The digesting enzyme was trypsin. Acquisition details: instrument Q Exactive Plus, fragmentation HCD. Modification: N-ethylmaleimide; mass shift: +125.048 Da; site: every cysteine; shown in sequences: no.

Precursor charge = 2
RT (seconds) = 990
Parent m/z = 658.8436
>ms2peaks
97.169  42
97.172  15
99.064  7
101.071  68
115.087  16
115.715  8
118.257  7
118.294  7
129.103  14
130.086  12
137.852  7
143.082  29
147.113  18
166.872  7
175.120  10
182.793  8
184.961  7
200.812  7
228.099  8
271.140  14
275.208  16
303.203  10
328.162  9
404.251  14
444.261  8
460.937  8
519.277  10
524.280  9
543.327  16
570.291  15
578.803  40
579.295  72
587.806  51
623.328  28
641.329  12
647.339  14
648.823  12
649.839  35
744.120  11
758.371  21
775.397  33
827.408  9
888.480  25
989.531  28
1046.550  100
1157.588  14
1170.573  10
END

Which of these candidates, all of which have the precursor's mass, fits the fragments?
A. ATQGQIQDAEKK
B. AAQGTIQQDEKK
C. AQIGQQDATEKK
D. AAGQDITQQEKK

Choice B, AAQGTIQQDEKK. Matched b and y ions stand at 5 for A, 15 for B, 5 for C and 9 for D.

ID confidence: 0.99
Interpreted peaks: 101.071 -> Imm-Q | 115.087 -> a2 | 129.103 -> y1-H2O | 130.086 -> y1-NH3 | 143.082 -> b2 | 147.113 -> y1 | 271.140 -> b3 | 275.208 -> y2 | 328.162 -> b4 | 404.251 -> y3 | 519.277 -> y4 | 524.280 -> b6-H2O | 578.803 -> y10-H2O++ | 579.295 -> y10-NH3++ | 587.806 -> y10++ | 623.328 -> y11++ | 647.339 -> y5 | 649.839 -> precursor-H2O++ | 758.371 -> y6-NH3 | 775.397 -> y6 | 888.480 -> y7 | 989.531 -> y8 | 1046.550 -> y9 | 1157.588 -> y10-NH3 | 1170.573 -> b11